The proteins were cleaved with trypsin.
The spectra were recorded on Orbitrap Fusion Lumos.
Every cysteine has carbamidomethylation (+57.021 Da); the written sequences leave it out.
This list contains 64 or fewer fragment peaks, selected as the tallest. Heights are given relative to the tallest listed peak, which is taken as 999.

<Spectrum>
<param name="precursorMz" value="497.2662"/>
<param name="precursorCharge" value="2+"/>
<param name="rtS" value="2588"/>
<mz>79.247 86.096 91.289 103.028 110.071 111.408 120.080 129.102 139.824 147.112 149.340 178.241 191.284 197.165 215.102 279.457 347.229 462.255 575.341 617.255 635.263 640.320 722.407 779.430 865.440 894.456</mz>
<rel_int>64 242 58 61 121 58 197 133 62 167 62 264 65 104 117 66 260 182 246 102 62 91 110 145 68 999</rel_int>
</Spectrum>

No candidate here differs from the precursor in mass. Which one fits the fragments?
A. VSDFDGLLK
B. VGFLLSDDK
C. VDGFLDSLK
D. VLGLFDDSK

VDGFLDSLK, listed as C.

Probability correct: 99%
Peak annotations: y1 = 147.112; y3 = 347.229; y4 = 462.255; y5 = 575.341; y6 = 722.407; y7 = 779.430; y8 = 894.456; b2 = 215.102; y1-H2O = 129.102; Imm-L/I = 86.096; Imm-F = 120.080